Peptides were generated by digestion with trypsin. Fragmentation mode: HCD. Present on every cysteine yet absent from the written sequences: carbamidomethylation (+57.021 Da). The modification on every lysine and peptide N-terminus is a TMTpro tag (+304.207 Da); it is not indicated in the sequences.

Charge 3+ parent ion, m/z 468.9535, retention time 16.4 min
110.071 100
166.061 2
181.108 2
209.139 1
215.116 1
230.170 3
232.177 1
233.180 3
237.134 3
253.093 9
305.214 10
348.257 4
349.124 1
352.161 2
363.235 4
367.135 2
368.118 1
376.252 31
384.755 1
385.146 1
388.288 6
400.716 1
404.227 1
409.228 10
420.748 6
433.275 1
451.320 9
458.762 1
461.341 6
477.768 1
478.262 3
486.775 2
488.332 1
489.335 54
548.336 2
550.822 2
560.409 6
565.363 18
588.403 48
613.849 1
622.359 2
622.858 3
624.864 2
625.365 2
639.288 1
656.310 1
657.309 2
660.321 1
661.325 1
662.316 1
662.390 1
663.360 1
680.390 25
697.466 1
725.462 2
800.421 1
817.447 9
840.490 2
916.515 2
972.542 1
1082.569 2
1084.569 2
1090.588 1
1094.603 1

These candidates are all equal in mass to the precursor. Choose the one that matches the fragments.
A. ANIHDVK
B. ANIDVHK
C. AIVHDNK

Choose C, AIVHDNK. Matched b and y ions stand at 3 for A, 3 for B and 15 for C.

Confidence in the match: very strong
Peak labels: 110.071 Imm-H, 209.139 int(VH-CO), 237.134 int(VH), 253.093 int(HD), 305.214 cleaved tag, 348.257 a1, 352.161 int(VHD), 363.235 b4++, 367.135 int(HDN), 376.252 b1, 400.716 y4-NH3++, 409.228 y4++, 420.748 b5++, 451.320 y1, 458.762 y5++, 461.341 a2, 477.768 b6++, 489.335 b2, 548.336 y2-NH3, 560.409 a3, 565.363 y2, 588.403 b3, 663.360 y3-NH3, 680.390 y3, 697.466 a4, 725.462 b4, 800.421 y4-NH3, 817.447 y4, 840.490 b5, 916.515 y5